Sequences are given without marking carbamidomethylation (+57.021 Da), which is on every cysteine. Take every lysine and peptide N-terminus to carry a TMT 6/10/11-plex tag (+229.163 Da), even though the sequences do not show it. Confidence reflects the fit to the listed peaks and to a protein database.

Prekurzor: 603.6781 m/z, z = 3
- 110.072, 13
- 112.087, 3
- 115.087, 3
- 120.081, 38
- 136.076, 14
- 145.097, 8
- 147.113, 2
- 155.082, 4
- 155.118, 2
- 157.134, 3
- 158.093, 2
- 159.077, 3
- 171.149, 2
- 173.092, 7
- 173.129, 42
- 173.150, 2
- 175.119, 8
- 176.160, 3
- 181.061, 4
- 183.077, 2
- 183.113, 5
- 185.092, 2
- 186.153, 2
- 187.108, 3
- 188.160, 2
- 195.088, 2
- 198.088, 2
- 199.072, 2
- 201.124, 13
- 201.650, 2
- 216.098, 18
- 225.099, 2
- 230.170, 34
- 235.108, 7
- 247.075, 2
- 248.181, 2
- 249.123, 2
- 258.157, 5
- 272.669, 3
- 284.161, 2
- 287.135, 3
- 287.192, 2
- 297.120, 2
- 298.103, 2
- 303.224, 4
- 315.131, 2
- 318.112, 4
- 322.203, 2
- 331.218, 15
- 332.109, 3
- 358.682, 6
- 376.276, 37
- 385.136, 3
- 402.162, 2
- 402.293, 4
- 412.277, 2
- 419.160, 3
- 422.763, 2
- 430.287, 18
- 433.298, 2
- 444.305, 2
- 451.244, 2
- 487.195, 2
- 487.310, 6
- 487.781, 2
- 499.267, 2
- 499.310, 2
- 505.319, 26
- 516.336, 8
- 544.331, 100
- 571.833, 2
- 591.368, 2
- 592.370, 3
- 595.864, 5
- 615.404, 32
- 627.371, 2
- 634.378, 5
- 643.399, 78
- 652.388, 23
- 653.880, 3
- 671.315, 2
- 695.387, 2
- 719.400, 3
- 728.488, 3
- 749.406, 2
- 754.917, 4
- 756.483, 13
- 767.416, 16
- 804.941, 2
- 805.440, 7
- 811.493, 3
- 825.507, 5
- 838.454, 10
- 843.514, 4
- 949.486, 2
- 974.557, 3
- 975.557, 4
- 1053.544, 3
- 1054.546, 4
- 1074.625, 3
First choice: TVNVISQADFEK
Estimated probability: 0.99
Mods: only the fixed ones
Theoretical neutral mass: 1808.0086 Da
Precursor error: +2.2 ppm
Measured neutral mass: 1808.012 Da
Residues whose order the peaks leave open: none
Peak labels:
ion	m/z
y1	376.276
y2	505.319
y3	652.388
y4	767.416
y5	838.454
y7	1053.544
b1	331.218
b2	430.287
b3	544.331
b4	643.399
b5	756.483
b6	843.514
y2-H2O	487.310
y3-H2O	634.378
y4-H2O	749.406
y6-NH3	949.486
b2-H2O	412.277
b6-H2O	825.507
a1	303.224
a2	402.293
a3	516.336
a4	615.404
a5	728.488
internal IS-CO	173.129
internal IS-H2O	183.113
internal SQ-H2O	198.088
internal IS	201.124
internal SQ	216.098
internal SQA	287.135
internal QAD	315.131
internal SQAD	402.162
imm. F	120.081
cleaved tag	230.170

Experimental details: The material is from Drosophila melanogaster. Recorded for this sample: extract: iPOND streptavidin pull-down of EdU-labelled nascent chromatin; multiplexed conditions: EdU pulse and thymidine chase replicates. Proteins were subjected to digestion with trypsin. MS/MS fragmentation: HCD.